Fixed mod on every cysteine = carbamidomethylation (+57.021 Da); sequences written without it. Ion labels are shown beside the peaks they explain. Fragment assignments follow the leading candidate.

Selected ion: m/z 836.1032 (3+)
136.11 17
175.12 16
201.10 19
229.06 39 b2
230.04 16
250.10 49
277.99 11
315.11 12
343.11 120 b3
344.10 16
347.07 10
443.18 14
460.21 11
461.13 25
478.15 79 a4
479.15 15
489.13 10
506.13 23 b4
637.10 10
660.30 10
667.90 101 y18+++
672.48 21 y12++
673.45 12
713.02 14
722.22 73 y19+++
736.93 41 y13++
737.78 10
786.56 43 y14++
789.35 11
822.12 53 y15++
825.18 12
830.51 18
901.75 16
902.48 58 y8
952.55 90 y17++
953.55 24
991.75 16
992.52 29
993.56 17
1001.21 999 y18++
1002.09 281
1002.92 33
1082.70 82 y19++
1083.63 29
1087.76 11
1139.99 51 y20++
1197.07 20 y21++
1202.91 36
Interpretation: LDNYPTCAVEALTRLETLIASR
Posterior probability: 0.99
Modified residues: only the fixed ones
Formula: C108H180N30O36S
Theoretical neutral mass: 2505.2897 Da
Share of listed intensity explained: 70%
Cleavages seen: 10 of 21
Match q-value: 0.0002
From protein: Integrator complex subunit 15 (IntS15, Q9VPF9)
Order taken from the database: T6-C7, A11-R14, L15-R22

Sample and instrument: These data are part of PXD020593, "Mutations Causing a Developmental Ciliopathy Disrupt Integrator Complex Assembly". Organisms in this study: Drosophila melanogaster and Homo sapiens. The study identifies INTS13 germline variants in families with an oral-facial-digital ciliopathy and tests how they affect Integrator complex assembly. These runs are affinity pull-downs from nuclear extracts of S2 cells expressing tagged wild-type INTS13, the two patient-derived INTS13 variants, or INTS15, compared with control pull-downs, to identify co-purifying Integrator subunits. The digesting enzyme was trypsin. These spectra were measured on Orbitrap Fusion. Low-resolution MS/MS; allow 0.5 m/z on fragment masses.